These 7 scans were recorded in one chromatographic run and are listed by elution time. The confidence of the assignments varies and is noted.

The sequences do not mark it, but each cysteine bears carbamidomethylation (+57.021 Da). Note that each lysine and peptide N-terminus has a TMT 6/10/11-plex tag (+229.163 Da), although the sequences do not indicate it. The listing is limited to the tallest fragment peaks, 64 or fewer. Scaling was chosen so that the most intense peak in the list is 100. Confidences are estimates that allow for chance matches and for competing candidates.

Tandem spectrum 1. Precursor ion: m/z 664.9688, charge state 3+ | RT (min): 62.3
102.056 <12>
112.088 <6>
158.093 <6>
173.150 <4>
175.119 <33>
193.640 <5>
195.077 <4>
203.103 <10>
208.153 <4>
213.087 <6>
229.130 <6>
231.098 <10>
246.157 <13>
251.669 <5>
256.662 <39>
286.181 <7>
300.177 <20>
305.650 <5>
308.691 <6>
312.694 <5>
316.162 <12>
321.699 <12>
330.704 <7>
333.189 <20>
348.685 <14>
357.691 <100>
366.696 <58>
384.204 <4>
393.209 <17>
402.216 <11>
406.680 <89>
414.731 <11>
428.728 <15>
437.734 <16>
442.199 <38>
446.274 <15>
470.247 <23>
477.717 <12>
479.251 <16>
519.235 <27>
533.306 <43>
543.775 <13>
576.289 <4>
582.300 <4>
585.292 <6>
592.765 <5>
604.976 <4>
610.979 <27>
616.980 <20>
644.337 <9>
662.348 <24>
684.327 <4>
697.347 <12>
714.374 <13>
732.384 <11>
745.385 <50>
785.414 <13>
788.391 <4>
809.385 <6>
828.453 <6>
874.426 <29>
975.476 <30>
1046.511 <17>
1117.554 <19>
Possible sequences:
1. RGS[Phospho]SDAATEM[Oxidation]ESLSAR (good, 95%)
Mods: phosphorylation on S3 and oxidation on M10 | Precursor mass error: +1.2 ppm | Bonds covered: 12 of 15 | Source protein: Protein unc-80 homolog (Unc80, Q8BLN6) | Taxon: Mus musculus | Neutral mass: 1991.885 Da | Residues the ladder does not order: G2-S3, S4-D5, T8-E9
Assignments: 175.12 y1, 246.16 y2, 333.19 y3, 446.27 y4, 533.31 y5, 662.35 y6, 809.39 y7, 193.64 b1++, 305.65 b3++, 406.68 b5++, 442.20 b6++, 477.72 b7++, 592.77 b9++, 158.09 y1-NH3, 229.13 y2-NH3, 316.16 y3-NH3, 644.34 y6-H2O, 745.39 y7-CH4SO, 874.43 y8-CH4SO, 975.48 y9-CH4SO, 1046.51 y10-CH4SO, 1117.55 y11-CH4SO, 256.66 b3-H3PO4++, 300.18 b4-H3PO4++, 714.37 b5-H3PO4, 357.69 b5-H3PO4++, 785.41 b6-H3PO4, 393.21 b6-H3PO4++, 428.73 b7-H3PO4++, 479.25 b8-H3PO4++, 519.24 b8-H2O++, 543.78 b9-H3PO4++, 582.30 a3, 203.10 internal TE-CO, 213.09 internal TE-H2O, 231.10 internal TE, 102.06 imm(E), 112.09 imm(R-NH3)

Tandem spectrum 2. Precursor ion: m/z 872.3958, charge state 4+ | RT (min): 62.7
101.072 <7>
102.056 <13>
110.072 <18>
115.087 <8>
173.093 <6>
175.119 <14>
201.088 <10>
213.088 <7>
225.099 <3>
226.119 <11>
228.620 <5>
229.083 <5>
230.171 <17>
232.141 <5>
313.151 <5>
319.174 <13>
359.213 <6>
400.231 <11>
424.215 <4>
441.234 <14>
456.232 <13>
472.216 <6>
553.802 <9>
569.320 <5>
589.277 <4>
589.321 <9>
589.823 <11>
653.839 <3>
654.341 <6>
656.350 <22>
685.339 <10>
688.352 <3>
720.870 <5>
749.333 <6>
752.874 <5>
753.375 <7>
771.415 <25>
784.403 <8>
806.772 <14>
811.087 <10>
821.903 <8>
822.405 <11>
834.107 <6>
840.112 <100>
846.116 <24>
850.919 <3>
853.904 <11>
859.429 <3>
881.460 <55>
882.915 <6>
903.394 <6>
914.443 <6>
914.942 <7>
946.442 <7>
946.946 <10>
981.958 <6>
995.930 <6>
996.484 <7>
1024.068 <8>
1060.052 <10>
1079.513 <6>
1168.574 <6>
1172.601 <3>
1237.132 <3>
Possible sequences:
1. EM[Oxidation]QDKAES[Phospho]ESDGQAEETADPQSLHSGR (good, 95%)
Mods: oxidation on M2 and phosphorylation on S8 | Precursor mass error: +7.0 ppm | Bonds covered: 15 of 26 | Source protein: Eukaryotic translation initiation factor 4 gamma 3 (Eif4g3, Q80XI3) | Taxon: Mus musculus | Neutral mass: 3485.554 Da | Residues the ladder does not order: M2-D4, S8-E16, T17-A18
Assignments: 175.12 y1, 232.14 y2, 319.17 y3, 456.23 y4, 228.62 y4++, 569.32 y5, 656.35 y6, 784.40 y7, 881.46 y8, 441.23 y8++, 996.48 y9, 1168.57 y11, 359.21 b1, 749.33 b4, 553.80 b5++, 589.32 b6++, 653.84 b7++, 685.34 b4-CH4SO, 688.35 b8-H3PO4++, 752.87 b9-H3PO4++, 853.90 b11-H3PO4++, 946.44 b13-H3PO4++, 981.96 b14-H3PO4++, 313.15 internal PQS, 101.07 imm(Q), 102.06 imm(E), 110.07 imm(H), 230.17 whole tag, 589.82 b6++ M+1, 753.38 b9-H3PO4++ M+1, 946.95 b13-H3PO4++ M+1

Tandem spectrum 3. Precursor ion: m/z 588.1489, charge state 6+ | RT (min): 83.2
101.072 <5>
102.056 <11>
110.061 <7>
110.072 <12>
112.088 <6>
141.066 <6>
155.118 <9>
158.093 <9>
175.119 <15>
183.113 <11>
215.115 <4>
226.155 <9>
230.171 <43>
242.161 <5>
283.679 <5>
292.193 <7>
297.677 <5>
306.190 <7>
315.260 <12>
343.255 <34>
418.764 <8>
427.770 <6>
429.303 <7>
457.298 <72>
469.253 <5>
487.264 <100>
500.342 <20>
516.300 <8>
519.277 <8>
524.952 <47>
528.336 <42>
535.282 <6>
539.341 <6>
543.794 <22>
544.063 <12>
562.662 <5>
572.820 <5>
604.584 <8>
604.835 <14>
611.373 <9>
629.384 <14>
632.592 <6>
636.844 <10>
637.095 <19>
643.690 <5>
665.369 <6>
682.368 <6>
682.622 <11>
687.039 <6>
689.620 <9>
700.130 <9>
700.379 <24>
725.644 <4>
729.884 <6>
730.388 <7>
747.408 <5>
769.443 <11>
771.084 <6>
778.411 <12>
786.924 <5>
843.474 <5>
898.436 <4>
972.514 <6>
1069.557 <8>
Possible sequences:
1. LNATAS[Phospho]LEQDKIEPPRAPRPQADPSAGR (good, 85%)
2. something unlisted (speculative, 15%)
Mods: phosphorylation on S6 | Precursor mass error: +4.2 ppm | Bonds covered: 8 of 27 | Source protein: Wolframin (Wfs1, P56695) | Taxon: Mus musculus | Neutral mass: 3522.850 Da | Residues the ladder does not order: A5-E13, P14-R19, P20-D23, P24-G27
Assignments: 175.12 y1, 487.26 y5, 898.44 y9, 786.92 y15++, 524.95 y15+++, 343.26 b1, 457.30 b2, 528.34 b3, 629.38 b4, 158.09 y1-NH3, 215.12 y2-NH3, 469.25 y5-H2O, 729.88 y14-NH3++, 778.41 y15-NH3++, 611.37 b4-H2O, 769.44 b6-H3PO4, 315.26 a1, 429.30 a2, 500.34 a3, 101.07 imm(Q), 102.06 imm(E), 112.09 imm(R-NH3), 230.17 whole tag, 730.39 y14-NH3++ M+1

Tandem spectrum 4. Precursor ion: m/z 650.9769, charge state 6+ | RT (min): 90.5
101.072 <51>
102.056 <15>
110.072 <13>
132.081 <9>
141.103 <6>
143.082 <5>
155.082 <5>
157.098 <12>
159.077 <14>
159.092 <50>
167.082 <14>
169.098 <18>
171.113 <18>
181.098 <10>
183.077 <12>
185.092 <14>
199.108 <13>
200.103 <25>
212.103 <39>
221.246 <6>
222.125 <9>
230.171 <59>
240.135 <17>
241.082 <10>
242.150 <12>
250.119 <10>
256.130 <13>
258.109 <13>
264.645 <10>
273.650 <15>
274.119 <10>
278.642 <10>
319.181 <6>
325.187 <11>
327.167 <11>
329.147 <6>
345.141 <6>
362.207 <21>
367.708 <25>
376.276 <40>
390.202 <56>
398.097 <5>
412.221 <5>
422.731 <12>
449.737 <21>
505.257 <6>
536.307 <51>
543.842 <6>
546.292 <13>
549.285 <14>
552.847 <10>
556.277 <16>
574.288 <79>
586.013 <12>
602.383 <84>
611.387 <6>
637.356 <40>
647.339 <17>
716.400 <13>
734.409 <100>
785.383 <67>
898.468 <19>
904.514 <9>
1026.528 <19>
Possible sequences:
1. CPSPNLQAQES[Phospho]PAAATTTTSPTSSWSAQPTCK (tentative, 40%)
2. CPSPNLQAQESPAAATTTTS[Phospho]PTSSWSAQPTCK (speculative, 20%)
3. CPSPNLQAQESPAAATTTTSPTSSWS[Phospho]AQPTCK (speculative, 5%)
4. something unlisted (speculative, 35%)
The doubt is over which residue is modified.
Neutral mass: 3899.818 Da
Assignments (top candidate): 376.28 y1, 536.31 y2, 637.36 y3, 319.18 y3++, 734.41 y4, 367.71 y4++, 390.20 b1, 574.29 b3, 785.38 b5, 898.47 b6, 1026.53 b7, 716.40 y4-H2O, 422.73 y5-H2O++, 556.28 b3-H2O, 362.21 a1, 546.29 a3, 141.10 internal PA-CO, 143.08 internal AA, 157.10 internal PS-CO, 159.08 internal SA, 167.08 internal PS-H2O, 169.10 internal PA, 171.11 internal PT-CO, 181.10 internal PT-H2O, 185.09 internal PS, 199.11 internal PT, 200.10 internal QA, 212.10 internal PN, 240.14 internal PAA, 242.15 internal LQ, 258.11 internal QE, 274.12 internal SW, 325.19 internal PNL, 327.17 internal QPT, 329.15 internal AQE, 412.22 internal SPNL, 101.07 imm(Q), 102.06 imm(E), 159.09 imm(W), 230.17 whole tag

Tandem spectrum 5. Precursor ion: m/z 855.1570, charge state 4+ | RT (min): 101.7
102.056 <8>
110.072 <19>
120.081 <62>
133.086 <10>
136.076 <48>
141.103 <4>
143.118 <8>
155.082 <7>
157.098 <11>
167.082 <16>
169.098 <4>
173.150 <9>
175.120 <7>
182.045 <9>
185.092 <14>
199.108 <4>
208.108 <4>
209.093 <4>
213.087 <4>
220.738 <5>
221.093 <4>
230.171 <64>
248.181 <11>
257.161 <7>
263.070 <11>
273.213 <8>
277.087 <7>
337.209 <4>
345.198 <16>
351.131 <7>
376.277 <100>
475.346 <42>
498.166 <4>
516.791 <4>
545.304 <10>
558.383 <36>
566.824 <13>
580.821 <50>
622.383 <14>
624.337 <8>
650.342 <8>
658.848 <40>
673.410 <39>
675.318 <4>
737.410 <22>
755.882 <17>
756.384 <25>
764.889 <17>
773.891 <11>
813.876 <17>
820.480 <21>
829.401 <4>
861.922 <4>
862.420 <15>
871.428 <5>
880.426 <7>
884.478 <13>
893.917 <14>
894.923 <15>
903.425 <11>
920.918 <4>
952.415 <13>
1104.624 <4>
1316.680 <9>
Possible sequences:
1. DSENKGASS[Phospho]PDM[Oxidation]EPSYGGGLFDM[Oxidation]VK (good, 95%)
Mods: phosphorylation on S9, oxidation on M12 and oxidation on M23 | Precursor mass error: +6.6 ppm | Bonds covered: 12 of 24 | Source protein: Auxilin (Dnajc6, Q80TZ3) | Taxon: Mus musculus | Neutral mass: 3416.599 Da | Residues the ladder does not order: S2-N4, S9-D11, M12-L20
Assignments: 376.28 y1, 475.35 y2, 622.38 y3, 737.41 y4, 884.48 y5, 345.20 b1, 675.32 b4, 516.79 b5++, 545.30 b6++, 580.82 b7++, 624.34 b8++, 813.88 b11++, 558.38 y3-CH4SO, 673.41 y4-CH4SO, 820.48 y5-CH4SO, 1104.62 y9-CH4SO, 1316.68 b9-H3PO4, 658.85 b9-H3PO4++, 764.89 b11-H3PO4++, 157.10 internal PS-CO, 167.08 internal PS-H2O, 185.09 internal PS, 213.09 internal PD, 221.09 internal YG, 263.07 internal DM[Oxidation], 277.09 internal M[Oxidation]E, 102.06 imm(E), 120.08 imm(F), 136.08 imm(Y), 230.17 whole tag

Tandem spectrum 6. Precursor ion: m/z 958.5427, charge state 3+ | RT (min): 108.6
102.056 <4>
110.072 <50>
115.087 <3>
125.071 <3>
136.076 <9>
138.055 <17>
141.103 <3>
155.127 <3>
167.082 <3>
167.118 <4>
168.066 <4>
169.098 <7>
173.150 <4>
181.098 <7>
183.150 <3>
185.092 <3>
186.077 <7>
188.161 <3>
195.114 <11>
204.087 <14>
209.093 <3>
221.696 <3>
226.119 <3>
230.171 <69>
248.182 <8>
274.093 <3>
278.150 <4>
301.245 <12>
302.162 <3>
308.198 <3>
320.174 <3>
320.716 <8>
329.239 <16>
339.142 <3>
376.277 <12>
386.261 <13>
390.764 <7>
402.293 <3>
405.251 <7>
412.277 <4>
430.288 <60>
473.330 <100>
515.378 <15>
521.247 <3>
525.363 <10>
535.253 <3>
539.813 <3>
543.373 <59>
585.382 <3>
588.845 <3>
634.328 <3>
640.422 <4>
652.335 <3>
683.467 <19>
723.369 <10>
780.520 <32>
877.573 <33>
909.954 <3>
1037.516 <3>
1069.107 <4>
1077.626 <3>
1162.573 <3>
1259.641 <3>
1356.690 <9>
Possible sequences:
1. VTIPPPSS[Phospho]SVAISNHVTPPPIPK (speculative, 25%)
2. VTIPPPS[Phospho]SSVAISNHVTPPPIPK (speculative, 20%)
3. VTIPPPSSS[Phospho]VAISNHVTPPPIPK (speculative, 20%)
4. VTIPPPSSSVAISNHVT[Phospho]PPPIPK (speculative, 20%)
5. something unlisted (speculative, 15%)
The doubt is over which residue is modified.
Source protein: Adaptin ear-binding coat-associated protein 1 (Necap1, Q9CR95) | Taxon: Mus musculus | Neutral mass: 2872.606 Da
Assignments (top candidate): 376.28 y1, 473.33 y2, 683.47 y4, 780.52 y5, 390.76 y5++, 877.57 y6, 329.24 b1, 430.29 b2, 543.37 b3, 640.42 b4, 412.28 b2-H2O, 525.36 b3-H2O, 1077.63 b9-H3PO4, 301.25 a1, 402.29 a2, 515.38 a3, 167.08 internal PS-H2O, 167.12 internal PP-CO, 185.09 internal PS, 195.11 internal PP, 308.20 internal IPP, 339.14 internal SNH, 405.25 internal IPPP, 110.07 imm(H), 230.17 whole tag

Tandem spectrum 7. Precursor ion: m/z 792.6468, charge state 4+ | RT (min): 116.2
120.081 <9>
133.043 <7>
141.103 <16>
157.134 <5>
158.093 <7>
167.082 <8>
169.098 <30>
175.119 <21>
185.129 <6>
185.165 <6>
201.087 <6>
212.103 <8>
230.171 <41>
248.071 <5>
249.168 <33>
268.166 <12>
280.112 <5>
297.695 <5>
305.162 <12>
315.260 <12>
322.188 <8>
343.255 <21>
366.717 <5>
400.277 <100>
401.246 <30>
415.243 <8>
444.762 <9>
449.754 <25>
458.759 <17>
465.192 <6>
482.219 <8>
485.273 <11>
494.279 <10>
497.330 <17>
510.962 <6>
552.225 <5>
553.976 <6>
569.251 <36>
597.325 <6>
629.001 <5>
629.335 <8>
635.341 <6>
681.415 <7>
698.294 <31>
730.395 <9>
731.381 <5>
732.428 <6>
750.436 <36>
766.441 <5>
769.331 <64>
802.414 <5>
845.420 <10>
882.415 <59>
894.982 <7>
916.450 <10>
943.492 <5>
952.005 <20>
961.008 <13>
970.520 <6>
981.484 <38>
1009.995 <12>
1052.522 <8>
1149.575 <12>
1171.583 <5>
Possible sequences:
1. LGPPSS[Phospho]PSAADKEENPAVLAESCFR (good, 90%)
Mods: phosphorylation on S6 | Precursor mass error: +5.3 ppm | Bonds covered: 14 of 24 | Source protein: Protein EFR3 homolog A (Efr3a, Q8BG67) | Taxon: Mus musculus | Neutral mass: 3166.558 Da | Residues the ladder does not order: P4-S5, S6-N15
Assignments: 175.12 y1, 322.19 y2, 482.22 y3, 569.25 y4, 698.29 y5, 769.33 y6, 882.42 y7, 981.48 y8, 1052.52 y9, 1149.58 y10, 343.26 b1, 400.28 b2, 497.33 b3, 681.42 b5, 1010.00 b15++, 158.09 y1-NH3, 305.16 y2-NH3, 465.19 y3-NH3, 552.23 y4-NH3, 750.44 b6-H3PO4, 961.01 b15-H3PO4++, 315.26 a1, 141.10 internal PA-CO, 157.13 internal LA-CO, 169.10 internal PA, 185.13 internal LA, 201.09 internal AE, 212.10 internal NP, 248.07 internal SC, 268.17 internal PAV, 730.40 internal KEEN, 731.38 internal DKEE, 120.08 imm(F), 133.04 imm(C(cam)), 230.17 whole tag

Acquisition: Source organism: Mus musculus. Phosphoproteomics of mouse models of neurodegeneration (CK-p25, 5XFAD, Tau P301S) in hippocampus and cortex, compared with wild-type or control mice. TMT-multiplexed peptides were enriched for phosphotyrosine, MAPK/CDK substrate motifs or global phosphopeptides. Sample details: method: TMT labelled, phosphopeptide enrichment, LC-MS/MS. Enzymatic digestion was performed using trypsin. Peptides were fragmented with HCD.